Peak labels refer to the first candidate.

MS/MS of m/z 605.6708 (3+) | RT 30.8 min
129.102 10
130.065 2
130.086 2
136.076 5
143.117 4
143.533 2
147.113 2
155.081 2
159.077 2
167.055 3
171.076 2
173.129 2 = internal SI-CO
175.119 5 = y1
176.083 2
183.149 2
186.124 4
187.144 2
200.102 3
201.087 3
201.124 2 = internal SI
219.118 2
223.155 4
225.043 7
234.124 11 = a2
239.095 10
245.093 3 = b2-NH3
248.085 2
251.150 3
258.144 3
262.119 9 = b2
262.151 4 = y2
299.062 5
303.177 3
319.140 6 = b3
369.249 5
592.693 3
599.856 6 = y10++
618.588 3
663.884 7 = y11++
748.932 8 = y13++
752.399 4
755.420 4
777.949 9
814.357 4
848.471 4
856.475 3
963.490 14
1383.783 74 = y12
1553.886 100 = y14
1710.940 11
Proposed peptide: NFGIGQSIQPKRNLSR
Certainty: probable, 90%
Modifications: none
Calculated monoisotopic mass: 1813.9911 Da
Share of listed intensity explained: 61%
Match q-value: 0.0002

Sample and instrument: The sample was prepared from Candida albicans. Sample conditions: strain: T0; genotype: wild type; material: cells; medium: YPD; time: exponential phase (OD 1.0-1.5). Proteolysis was carried out with trypsin. Spectrometer: Q Exactive.